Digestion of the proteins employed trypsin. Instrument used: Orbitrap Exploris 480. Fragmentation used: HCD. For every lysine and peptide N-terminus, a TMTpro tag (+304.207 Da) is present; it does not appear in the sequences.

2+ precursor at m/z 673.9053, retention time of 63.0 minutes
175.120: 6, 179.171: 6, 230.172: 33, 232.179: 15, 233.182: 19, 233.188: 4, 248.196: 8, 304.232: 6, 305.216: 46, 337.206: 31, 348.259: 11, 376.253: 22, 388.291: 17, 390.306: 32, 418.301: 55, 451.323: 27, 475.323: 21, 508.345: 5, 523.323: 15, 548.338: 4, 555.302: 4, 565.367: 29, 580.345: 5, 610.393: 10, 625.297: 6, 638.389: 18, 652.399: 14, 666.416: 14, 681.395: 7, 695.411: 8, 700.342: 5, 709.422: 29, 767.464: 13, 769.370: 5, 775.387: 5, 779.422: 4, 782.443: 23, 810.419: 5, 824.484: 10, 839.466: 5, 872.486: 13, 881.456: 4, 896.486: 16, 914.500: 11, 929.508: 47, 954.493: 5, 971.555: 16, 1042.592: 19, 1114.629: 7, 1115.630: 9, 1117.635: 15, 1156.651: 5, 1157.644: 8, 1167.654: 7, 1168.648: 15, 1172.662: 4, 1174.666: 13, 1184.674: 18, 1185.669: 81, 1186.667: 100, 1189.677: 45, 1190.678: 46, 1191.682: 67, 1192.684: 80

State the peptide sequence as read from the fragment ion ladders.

The precursor, m/z 673.9053 with charge state 2+, has neutral mass 1345.796 Da.

y ions, from the C-terminus, starting at water plus a proton (19.018):
y1 451.323: +432.305 = K(+304.21)
y2 508.345: +57.022 = G
y3 565.367: +57.022 = G
y4 666.416: +101.049 = T
y5 767.464: +101.048 = T
y6 824.484: +57.020 = G
y7 971.555: +147.071 = F
Intact peptide (MH+) less the final y ion: 375.25 = A with the terminal +304.21

Reading the b ions from the N-terminus, with a proton (1.007) as the start:
b1 376.253: +375.246 = A with the terminal +304.21
b2 523.323: +147.070 = F
b3 580.345: +57.022 = G
b4 681.395: +101.050 = T
b5 782.443: +101.048 = T
b6 839.466: +57.023 = G
b7 896.486: +57.020 = G
What remains between the final b ion and the whole peptide (MH+, less water)? 432.31 = K(+304.21)

Calculated mass 1345.785 Da; matched peptide AFGTTGGK.

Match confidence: firm
Peak labels: 305.216: tag ion | 565.367: y3 | 451.323: y1 | 782.443: b5 | 376.253: b1 | 896.486: b7 | 971.555: y7 | 523.323: b2 | 666.416: y4 | 767.464: y5 | 348.259: a1 | 824.484: y6 | 681.395: b4 | 580.345: b3 | 508.345: y2 | 839.466: b6 | 548.338: y3-NH3